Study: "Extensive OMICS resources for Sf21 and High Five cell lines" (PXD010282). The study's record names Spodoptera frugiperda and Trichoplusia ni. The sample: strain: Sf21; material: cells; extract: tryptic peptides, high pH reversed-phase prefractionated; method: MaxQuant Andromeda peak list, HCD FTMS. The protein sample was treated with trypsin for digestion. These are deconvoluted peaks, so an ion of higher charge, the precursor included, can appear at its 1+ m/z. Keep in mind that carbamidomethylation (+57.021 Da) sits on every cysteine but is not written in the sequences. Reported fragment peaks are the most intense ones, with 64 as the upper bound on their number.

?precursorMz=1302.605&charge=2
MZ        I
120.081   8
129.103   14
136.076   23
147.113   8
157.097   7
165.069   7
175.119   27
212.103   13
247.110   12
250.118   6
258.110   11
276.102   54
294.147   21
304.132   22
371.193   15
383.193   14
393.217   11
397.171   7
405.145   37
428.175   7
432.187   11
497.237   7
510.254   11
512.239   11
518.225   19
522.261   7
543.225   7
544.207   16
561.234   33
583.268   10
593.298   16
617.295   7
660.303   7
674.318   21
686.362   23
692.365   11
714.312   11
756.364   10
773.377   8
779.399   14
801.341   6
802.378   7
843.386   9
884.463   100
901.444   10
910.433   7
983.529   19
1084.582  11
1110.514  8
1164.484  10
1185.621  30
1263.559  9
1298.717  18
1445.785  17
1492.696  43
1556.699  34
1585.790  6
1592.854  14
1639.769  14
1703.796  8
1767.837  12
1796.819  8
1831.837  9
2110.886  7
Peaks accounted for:
147.113  y1
294.147  y2
393.217  y3
522.261  y4
593.298  y5
756.364  y6
843.386  y7
1556.699  y14
1831.837  y17
157.097  b2
304.132  b3
432.187  b4
561.234  b5
674.318  b6
901.444  b9
692.365  y6-CH4SO
779.399  y7-CH4SO
910.433  y8-CH4SO
1110.514  y10-CH4SO
1492.696  y14-CH4SO
1639.769  y15-CH4SO
1767.837  y17-CH4SO
497.237  b5-CH4SO
543.225  b5-H2O
544.207  b5-NH3
129.103  a2
371.193  int. QEI
383.193  int. PGID
405.145  int. M(+15.99)QE
512.239  int. PGIDE
518.225  int. M(+15.99)QEI
583.268  int. PGIDEA
120.081  F immonium
136.076  Y immonium
Top candidate: GVM(+15.99)QEIVGAFPGIDEAMSYAEVM(+15.99)K
Confidence: very high, 99%
Modifications: oxidation on M3 and oxidation on M23; Elemental formula: C113H178N26O38S3; Intensity explained: 52%; Cleavages seen: 15 of 23; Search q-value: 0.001; Neutral mass: 2603.195 Da; Order taken from the database: G1-V2, G8-A9, P11-M17